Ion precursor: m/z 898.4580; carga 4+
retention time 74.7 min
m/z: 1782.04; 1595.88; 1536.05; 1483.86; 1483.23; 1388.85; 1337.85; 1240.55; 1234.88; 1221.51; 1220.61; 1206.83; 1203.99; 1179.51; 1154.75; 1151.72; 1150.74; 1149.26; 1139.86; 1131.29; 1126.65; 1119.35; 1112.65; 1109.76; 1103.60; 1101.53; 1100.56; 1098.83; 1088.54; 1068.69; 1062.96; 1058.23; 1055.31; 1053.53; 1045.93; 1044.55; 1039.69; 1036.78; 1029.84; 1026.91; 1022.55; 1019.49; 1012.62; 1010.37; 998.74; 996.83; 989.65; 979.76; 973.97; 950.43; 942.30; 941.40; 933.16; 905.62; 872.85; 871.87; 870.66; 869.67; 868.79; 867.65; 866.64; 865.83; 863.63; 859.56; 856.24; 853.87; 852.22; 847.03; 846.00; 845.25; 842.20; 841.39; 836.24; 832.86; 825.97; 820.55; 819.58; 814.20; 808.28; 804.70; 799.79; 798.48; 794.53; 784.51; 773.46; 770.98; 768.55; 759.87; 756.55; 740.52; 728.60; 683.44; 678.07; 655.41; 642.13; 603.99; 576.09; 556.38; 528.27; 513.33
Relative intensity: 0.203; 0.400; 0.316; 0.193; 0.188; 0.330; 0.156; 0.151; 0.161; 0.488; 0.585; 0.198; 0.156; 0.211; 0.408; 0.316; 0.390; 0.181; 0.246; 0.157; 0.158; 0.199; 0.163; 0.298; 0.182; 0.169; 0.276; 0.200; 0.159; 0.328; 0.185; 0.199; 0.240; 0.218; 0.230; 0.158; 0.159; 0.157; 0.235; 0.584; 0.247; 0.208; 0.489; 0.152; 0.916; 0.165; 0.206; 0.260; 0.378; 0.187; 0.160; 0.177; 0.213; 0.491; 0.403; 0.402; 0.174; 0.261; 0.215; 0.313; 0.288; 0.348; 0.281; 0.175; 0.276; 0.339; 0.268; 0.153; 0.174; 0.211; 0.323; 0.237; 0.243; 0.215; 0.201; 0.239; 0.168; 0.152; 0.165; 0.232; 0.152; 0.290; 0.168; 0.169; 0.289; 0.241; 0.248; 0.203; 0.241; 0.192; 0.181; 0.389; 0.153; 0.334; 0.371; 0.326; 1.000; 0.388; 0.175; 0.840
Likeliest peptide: [Formyl]-TAGAQVVLTDQELQLWPSDLDKPSASEGLPPGSR
Reliability: 0.80
Competing matches: nothing close
Precursor neutral mass: 3589.803 Da
Peak labels:
  513.33 y5
  556.38 b6
  603.99 y18 3+
  642.13 y13 2+
  655.41 b7
  683.44 y7
  768.55 b8
  905.62 y18 2+
  998.74 y19 2+
  1012.62 y28 3+
  1055.31 y20 2+
  1088.54 y30 3+ or b20-H2O 2+
  1112.65 b11
  1119.35 y21 2+
  1131.29 y32 3+
  1154.75 y12 or y33 3+
  1483.23 b28 2+
  1595.88 b15
  1782.04 b16

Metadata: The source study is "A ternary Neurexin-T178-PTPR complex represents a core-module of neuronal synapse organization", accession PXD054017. The study's record names Mus musculus and Rattus norvegicus. Sample conditions: material: brain membrane fraction; treatment: affinity purification with anti-RTN4R; method: Orbitrap Elite, CID top10. Protease: trypsin. Fragments were measured at unit resolution, so match them within 0.5 m/z.